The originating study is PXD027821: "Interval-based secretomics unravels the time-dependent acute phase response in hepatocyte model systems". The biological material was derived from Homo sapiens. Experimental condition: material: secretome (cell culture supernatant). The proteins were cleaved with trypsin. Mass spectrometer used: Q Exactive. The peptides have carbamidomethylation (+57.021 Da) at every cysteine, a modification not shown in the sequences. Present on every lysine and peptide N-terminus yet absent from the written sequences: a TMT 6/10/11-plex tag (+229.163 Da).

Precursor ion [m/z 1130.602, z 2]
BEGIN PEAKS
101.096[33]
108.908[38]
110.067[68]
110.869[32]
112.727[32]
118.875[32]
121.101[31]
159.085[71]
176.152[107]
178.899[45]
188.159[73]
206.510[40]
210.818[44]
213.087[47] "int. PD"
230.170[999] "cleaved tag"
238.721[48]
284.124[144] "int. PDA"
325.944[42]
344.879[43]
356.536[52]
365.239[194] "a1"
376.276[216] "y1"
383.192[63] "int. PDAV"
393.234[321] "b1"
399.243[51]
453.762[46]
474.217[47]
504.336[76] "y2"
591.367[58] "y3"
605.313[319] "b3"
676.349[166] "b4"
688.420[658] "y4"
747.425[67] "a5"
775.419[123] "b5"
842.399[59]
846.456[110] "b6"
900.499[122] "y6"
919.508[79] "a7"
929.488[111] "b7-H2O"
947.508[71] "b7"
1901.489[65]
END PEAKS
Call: YPDAVATWLNPDPSQK
Assignment confidence: secure, 99%
Modifications: only the fixed ones
Organism: Homo sapiens
Precursor neutral mass: 2259.189 Da